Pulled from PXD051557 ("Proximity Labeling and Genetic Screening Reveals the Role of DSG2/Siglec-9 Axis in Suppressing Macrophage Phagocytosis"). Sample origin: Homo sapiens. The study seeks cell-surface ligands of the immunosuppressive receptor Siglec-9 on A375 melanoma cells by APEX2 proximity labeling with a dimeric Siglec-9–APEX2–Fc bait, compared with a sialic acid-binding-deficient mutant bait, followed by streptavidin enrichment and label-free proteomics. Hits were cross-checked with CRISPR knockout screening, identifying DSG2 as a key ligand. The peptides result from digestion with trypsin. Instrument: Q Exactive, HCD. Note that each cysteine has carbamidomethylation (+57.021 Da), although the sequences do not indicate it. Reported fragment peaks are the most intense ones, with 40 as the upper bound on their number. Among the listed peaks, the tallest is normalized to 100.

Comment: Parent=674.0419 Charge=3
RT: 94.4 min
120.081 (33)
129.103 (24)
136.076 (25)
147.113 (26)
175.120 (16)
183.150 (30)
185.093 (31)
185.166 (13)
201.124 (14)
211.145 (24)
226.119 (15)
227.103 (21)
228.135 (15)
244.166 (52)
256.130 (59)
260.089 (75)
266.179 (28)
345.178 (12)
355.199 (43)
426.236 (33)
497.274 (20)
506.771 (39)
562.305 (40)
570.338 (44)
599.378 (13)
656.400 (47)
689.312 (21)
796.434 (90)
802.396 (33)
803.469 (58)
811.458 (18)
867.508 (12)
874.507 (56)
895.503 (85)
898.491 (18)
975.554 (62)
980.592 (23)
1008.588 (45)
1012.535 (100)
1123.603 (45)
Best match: RVNSLPEVLPILNSDEPK
Assignment confidence: very likely
Other candidates: none found
Theoretical neutral mass: 2019.1001 Da
Explained intensity: 44%
Measured neutral mass: 2019.104 Da
Order taken from the database: R1-L5, P6-E7, P10-I11, N13-E16
Peak annotations: 129.103 y1-H2O | 147.113 y1 | 244.166 y2 | 355.199 y3-H2O | 506.771 y9++ | 570.338 b5 | 689.312 y6 | 796.434 b7 | 802.396 y7 | 867.508 a8 | 895.503 b8 | 980.592 a9 | 1008.588 b9 | 1012.535 y9